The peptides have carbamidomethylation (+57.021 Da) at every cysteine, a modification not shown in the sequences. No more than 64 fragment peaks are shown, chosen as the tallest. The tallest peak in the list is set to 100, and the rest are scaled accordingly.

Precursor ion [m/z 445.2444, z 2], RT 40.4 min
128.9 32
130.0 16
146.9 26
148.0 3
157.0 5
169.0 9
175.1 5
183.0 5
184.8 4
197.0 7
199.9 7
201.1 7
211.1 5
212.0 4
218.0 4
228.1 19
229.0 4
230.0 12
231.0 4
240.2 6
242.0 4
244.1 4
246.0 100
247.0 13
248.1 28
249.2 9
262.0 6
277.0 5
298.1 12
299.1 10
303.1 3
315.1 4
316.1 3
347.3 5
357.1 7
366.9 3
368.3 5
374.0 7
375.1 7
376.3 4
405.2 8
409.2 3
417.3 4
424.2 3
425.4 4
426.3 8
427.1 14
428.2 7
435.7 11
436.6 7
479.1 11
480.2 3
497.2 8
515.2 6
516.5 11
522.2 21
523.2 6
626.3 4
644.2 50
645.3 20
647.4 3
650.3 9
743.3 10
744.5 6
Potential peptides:
* AN[-17.0265]AKFEVK: 75%
Precursor neutral mass: 888.474 Da
Peak identities:
128.9: y1-H2O+
146.9: y1+
169.0: b2+
228.1: y2-H2O+
246.0: y2+
357.1: y3-H2O+
368.3: b4+
375.1: y3+
497.2: b5-H2O+
515.2: b5+
522.2: y4+
523.2: y4+ isotope
626.3: b6-H2O+
644.2: b6+
645.3: b6+ isotope
650.3: y5+
743.3: b7+
744.5: b7+ isotope

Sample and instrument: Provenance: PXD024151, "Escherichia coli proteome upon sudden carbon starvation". The sample originates from Escherichia coli. Sample conditions: material: cells. Digestion: trypsin. Fragment spectra were generated by CID and measured on LTQ Orbitrap Elite. The fragment scans are low resolution (about ±0.5 m/z).